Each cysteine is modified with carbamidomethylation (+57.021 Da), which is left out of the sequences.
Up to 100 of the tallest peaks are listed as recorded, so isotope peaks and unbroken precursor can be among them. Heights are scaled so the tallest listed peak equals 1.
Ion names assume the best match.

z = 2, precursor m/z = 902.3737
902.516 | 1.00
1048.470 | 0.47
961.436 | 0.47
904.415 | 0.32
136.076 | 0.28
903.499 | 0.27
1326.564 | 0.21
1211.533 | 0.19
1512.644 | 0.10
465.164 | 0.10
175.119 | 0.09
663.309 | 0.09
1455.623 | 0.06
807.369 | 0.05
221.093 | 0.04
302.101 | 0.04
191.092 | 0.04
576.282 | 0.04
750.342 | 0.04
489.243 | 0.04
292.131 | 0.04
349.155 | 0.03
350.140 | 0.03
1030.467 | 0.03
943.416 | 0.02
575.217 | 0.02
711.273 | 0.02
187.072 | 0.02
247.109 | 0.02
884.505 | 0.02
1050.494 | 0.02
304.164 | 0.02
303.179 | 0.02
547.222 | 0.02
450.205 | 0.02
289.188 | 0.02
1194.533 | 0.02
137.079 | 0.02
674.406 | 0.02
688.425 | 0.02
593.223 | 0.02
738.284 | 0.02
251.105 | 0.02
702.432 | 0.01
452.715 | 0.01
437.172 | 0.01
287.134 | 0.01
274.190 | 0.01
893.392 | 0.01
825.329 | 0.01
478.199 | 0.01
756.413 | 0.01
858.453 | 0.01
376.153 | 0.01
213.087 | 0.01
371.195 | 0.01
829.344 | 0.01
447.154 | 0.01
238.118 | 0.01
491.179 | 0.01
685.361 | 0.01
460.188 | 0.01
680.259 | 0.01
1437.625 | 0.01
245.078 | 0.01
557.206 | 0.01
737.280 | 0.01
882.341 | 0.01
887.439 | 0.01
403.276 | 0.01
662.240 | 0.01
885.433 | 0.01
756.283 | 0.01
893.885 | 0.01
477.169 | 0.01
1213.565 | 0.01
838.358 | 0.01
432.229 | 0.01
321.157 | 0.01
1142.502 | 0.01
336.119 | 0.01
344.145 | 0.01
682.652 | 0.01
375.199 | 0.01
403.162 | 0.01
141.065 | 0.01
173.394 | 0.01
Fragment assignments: 175.119 is y1; 304.164 is y2; 375.199 is y3; 432.229 is y4; 489.243 is y5; 576.282 is y6; 663.309 is y7; 750.342 is y8; 807.369 is y9; 904.415 is y10; 452.715 is y10^2; 961.436 is y11; 1048.470 is y12; 1211.533 is y13; 1326.564 is y14; 1455.623 is y15; 1512.644 is y16; 838.358 is y17^2; 292.131 is b3; 349.155 is b4; 478.199 is b5; 593.223 is b6; 756.283 is b7; 287.134 is y2-17; 943.416 is y11-18; 1030.467 is y12-18; 829.344 is y17-18^2; 460.188 is b5-18; 575.217 is b6-18; 738.284 is b7-18; 882.341 is b9-18; 321.157 is a4; 893.392 is precursor-18^2; 187.072 is int. GE; 221.093 is int. YG; 245.078 is int. ED; 251.105 is int. YS; 302.101 is int. GED; 465.164 is int. YGED; 136.076 is Y immonium; 137.079 is Y immonium+i; 893.885 is precursor-18^2+i
Candidate peptides:
#1 GAYGEDYSGPGSSSGGAER [99%]
Modified residues: none; Calculated monoisotopic mass: 1802.7343 Da; Mass error: -0.8 ppm; Share of listed intensity explained: 62%; Bond coverage: 17 of 18; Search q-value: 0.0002; Protein: tRNA (adenine(58)-N(1))-methyltransferase TrmI (trmI, A0ABY3ZB07); Location: 283-301; Taxon: Streptomyces rimosus; Order taken from the database: G1-A2

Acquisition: The sample was sourced from Streptomyces rimosus subsp. rimosus. Experimental condition: material: cells. The proteins underwent trypsin digestion. The experiment used Q Exactive HF as its mass spectrometer. These are deconvoluted peaks, so an ion of higher charge, the precursor included, can appear at its 1+ m/z.